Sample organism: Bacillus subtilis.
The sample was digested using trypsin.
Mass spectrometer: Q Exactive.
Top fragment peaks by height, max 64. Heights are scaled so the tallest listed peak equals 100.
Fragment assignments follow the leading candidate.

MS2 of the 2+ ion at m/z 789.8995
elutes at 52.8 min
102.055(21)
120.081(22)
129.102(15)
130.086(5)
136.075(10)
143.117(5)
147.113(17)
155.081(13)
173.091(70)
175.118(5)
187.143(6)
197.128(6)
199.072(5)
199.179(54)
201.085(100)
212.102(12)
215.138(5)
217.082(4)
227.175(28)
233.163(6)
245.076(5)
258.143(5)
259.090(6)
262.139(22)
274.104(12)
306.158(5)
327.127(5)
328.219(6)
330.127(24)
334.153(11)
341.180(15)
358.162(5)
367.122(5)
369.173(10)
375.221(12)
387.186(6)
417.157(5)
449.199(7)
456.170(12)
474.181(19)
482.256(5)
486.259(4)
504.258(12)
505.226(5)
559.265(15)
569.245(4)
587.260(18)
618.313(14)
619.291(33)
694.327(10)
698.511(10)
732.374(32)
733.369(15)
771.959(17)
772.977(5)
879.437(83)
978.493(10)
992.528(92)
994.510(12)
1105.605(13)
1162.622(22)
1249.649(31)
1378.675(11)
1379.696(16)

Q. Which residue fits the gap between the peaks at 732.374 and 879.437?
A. The two peaks differ by 147.063; this matches phenylalanine (F), residue mass 147.068.

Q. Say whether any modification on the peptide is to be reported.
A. The answer is no.

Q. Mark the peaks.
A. 147.113: y1 +K, 262.139: y2 +D, 375.221: y3 +I, 504.258: y4 +E, 619.291: y5 +D, 732.374: y6 +I, 879.437: y7 +F, 992.528: y8 +I, 1105.605: y9 +I, 1162.622: y10 +G, 1249.649: y11 +S, 1378.675: y12 +E, 201.085: b2 +AE, 330.127: b3 +E, 417.157: b4 +S, 474.181: b5 +G, 587.260: b6 +I, 129.102: y1-18, 130.086: y1-17, 486.259: y4-18, 456.170: b5-18, 569.245: b6-18, 173.091: a2, 559.265: a6, 199.072: ES-18 internal, 199.179: II-28 internal, 217.082: ES internal, 227.175: II internal, 245.076: DE internal, 258.143: SGI internal, 259.090: EE internal, 387.186: ESGI internal, 505.226: FIDE internal, 102.055: immonium E, 120.081: immonium F

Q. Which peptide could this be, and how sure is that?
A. AEESGIIFIDEIDK
Estimated confidence: 0.99
Alternative assignments: none found

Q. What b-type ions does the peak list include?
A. b2, b3, b4, b5 and b6.

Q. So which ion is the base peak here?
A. Peak at m/z 201.085, assigned b2: the first 2 residues (AE), charge 1+.